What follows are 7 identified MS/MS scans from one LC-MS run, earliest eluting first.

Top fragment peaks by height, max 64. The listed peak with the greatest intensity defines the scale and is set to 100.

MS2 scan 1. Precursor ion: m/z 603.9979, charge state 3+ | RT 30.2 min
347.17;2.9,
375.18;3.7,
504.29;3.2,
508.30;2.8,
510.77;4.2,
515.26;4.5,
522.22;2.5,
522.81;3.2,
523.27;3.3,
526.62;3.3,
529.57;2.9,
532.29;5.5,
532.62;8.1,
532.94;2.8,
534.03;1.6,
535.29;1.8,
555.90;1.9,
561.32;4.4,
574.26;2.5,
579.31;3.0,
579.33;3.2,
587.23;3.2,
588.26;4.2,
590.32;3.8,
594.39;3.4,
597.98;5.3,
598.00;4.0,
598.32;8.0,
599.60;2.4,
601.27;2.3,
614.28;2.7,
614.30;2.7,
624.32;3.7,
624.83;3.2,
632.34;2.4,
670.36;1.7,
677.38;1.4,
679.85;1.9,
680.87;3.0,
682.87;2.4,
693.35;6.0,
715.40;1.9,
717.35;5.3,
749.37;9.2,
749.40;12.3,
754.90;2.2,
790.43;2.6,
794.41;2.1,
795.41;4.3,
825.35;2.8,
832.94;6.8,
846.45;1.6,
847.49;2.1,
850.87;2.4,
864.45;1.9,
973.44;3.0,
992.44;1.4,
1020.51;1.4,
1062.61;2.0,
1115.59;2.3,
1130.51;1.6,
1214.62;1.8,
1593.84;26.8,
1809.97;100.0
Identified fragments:
375.18,y7++
510.77,y10++
532.29,y15+++
532.62,y15+++ isotope
598.00,precursor-H2O+++
598.32,precursor-NH3+++
624.32,y12++
677.38,b6
680.87,y13++
749.37,y7
749.40,y14++
795.41,b15-NH3++
847.49,b8
1020.51,y10
1115.59,y11-H2O
1809.97,precursor
Plausible peptides:
#1 SKPHLNIGTIGHVDHGK (highly likely, 90%)
Precursor mass error: +4.0 ppm; Measured neutral mass: 1808.972 Da; Stretches of unproven order: S1-K2, T9-I10, G11-K17

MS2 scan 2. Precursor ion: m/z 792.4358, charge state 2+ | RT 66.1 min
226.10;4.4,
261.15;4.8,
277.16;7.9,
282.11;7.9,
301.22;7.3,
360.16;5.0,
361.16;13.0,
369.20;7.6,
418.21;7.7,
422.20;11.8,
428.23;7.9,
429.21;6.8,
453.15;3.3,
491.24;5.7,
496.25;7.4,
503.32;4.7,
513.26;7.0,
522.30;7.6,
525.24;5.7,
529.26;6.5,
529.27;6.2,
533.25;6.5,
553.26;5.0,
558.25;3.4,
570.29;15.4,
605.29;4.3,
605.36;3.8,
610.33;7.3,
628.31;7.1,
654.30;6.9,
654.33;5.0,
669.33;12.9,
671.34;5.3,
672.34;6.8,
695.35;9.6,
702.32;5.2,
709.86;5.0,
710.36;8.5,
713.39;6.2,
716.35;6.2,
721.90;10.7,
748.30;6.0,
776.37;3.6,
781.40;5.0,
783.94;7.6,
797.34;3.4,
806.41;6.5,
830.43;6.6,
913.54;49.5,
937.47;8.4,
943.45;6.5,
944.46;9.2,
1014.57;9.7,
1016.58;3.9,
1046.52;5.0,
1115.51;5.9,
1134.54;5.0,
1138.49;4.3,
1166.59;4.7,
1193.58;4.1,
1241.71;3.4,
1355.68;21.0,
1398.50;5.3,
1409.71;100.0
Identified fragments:
261.15,y3
553.26,b6-NH3
570.29,b6
654.30,b7-NH3
671.34,b7
913.54,y9
1014.57,y10
1241.71,y12
Plausible peptides:
#1 AAAENLTPVTLELGGK (highly likely, 90%)
Precursor mass error: +0.3 ppm; Measured neutral mass: 1582.857 Da; Stretches of unproven order: A1-E4, N5-L6, P8-L13, G14-K16

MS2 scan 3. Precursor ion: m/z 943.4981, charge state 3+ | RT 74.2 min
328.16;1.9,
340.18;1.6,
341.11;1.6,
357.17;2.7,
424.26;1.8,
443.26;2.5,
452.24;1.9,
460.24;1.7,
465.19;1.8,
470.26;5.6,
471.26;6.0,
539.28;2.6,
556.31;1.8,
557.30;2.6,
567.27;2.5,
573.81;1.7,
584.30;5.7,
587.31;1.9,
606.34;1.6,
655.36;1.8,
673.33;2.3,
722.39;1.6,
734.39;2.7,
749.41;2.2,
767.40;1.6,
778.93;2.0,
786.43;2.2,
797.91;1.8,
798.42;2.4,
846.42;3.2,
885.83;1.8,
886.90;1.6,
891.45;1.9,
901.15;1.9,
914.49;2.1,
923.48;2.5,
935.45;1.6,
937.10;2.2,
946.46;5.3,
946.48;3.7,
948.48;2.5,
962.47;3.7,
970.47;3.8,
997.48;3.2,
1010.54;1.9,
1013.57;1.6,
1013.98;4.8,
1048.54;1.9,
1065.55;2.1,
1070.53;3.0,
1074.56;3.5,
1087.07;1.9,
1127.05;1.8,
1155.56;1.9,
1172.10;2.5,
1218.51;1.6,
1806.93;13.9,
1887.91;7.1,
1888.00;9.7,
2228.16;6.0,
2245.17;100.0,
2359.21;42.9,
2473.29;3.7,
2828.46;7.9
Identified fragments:
328.16,int. NVN
340.18,int. PEI
357.17,b3
452.24,b4-H2O
470.26,b4
556.31,a5
567.27,b5-NH3
584.30,b5
923.48,b8
997.48,y10
1065.55,y22-H2O++
1074.56,y22++
1806.93,y19
1888.00,y20-H2O
2228.16,y23-NH3
2245.17,y23
2359.21,y24
2828.46,precursor
Plausible peptides:
#1 ELNINPEIVNVNGGAIALGHPLGC[Carbamidomethyl]TGAK (highly likely, 90%)
Precursor mass error: +2.6 ppm; Measured neutral mass: 2827.472 Da; Stretches of unproven order: E1-N3, E7-I8, N10-L18, G19-K28

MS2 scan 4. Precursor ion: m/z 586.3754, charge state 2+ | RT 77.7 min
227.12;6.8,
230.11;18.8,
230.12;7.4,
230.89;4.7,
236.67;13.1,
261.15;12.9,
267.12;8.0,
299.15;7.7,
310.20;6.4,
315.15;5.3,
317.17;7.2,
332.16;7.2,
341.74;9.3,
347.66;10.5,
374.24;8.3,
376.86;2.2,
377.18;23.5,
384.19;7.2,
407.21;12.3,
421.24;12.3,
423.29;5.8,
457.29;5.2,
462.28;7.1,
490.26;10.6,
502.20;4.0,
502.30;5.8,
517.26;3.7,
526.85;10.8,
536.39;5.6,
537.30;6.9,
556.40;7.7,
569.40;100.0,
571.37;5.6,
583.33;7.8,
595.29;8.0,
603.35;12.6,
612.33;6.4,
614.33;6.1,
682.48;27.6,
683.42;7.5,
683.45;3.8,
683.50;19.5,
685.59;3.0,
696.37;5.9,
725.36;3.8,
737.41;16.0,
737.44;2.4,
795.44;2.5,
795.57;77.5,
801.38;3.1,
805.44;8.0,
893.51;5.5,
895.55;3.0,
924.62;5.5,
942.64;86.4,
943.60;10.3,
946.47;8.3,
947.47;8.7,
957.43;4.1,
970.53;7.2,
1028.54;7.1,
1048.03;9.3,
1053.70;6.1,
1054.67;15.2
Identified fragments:
230.12,b2
341.74,y6++
374.24,int. FIL
377.18,b3
490.26,b4
569.40,y5
603.35,b5
682.48,y6
795.57,y7
895.55,b8-NH3
942.64,y8
Plausible peptides:
#1 TQFILPVIIK (highly likely, 90%)
Precursor mass error: -1.2 ppm; Measured neutral mass: 1170.736 Da; Stretches of unproven order: T1-Q2, P6-K10

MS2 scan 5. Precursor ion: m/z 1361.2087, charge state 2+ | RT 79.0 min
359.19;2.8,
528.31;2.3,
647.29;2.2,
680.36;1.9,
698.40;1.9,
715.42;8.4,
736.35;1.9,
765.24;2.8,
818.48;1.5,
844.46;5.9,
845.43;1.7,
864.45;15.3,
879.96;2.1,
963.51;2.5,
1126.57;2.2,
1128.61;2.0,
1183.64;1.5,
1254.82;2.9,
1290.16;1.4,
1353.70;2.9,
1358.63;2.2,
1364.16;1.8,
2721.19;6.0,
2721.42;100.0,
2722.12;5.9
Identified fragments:
680.36,y6
698.40,b7-NH3
715.42,b7
844.46,b8
864.45,y8
963.51,y9
1126.57,y10
1183.64,y22++
1353.70,y13
2721.42,precursor
Plausible peptides:
#1 NIAGFLVEPIQGEAGVYVPSEGYLAK (highly likely, 90%)
Precursor mass error: -1.2 ppm; Measured neutral mass: 2720.403 Da; Stretches of unproven order: N1-G4, F5-V7, P9-E13, A14-V16, P19-S20, E21-K26

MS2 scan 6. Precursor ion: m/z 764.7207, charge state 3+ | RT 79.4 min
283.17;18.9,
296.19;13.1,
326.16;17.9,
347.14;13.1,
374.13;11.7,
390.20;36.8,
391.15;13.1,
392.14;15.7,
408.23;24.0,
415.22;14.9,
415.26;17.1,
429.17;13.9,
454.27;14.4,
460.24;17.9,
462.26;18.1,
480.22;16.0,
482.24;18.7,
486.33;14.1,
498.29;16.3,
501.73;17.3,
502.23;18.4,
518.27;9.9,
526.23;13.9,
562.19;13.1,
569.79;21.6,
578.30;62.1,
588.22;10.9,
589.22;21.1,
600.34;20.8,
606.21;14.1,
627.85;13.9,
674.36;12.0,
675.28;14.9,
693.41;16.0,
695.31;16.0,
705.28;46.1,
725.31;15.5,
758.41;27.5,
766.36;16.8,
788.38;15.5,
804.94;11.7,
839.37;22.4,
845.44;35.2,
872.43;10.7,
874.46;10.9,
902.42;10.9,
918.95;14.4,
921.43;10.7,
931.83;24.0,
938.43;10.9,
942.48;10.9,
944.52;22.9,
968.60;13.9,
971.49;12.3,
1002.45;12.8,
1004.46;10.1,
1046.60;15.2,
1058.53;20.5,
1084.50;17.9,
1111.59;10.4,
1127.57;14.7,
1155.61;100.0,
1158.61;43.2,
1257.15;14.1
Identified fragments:
374.13,b3-H2O
392.14,b3
415.26,int. TVIT
569.79,y10-NH3++
578.30,y10++
627.85,y11++
705.28,b6-H2O
758.41,y6
845.44,y7
942.48,y17-NH3++
944.52,y8
1155.61,y10
Plausible peptides:
#1 EFDMTVITTVPNVSYLAYTK (highly likely, 90%)
Precursor mass error: +0.3 ppm; Measured neutral mass: 2291.140 Da; Stretches of unproven order: E1-D3, M4-T9, P11-N12, Y15-K20

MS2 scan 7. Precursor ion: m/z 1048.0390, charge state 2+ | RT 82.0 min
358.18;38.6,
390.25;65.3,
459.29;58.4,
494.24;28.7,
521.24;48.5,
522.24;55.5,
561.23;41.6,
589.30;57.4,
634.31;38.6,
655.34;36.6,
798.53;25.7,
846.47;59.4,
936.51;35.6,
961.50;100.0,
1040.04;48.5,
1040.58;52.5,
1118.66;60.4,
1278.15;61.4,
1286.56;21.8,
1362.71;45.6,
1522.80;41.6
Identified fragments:
358.18,b3
521.24,b4
634.31,b5
846.47,b7
961.50,b8
1362.71,y12
Plausible peptides:
#1 QTQYLVLDEADEMVSILK (highly likely, 90%)
Precursor mass error: +3.8 ppm; Measured neutral mass: 2094.063 Da; Stretches of unproven order: Q1-Q3, E9-K18

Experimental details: Taxonomy: Flavobacterium johnsoniae. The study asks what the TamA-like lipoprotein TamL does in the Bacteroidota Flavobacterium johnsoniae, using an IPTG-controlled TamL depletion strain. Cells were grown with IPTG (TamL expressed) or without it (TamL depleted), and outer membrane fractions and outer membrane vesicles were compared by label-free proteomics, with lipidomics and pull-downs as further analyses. The sample: medium: CYE medium. The sample was digested using trypsin. For these measurements the instrument was timsTOF Pro.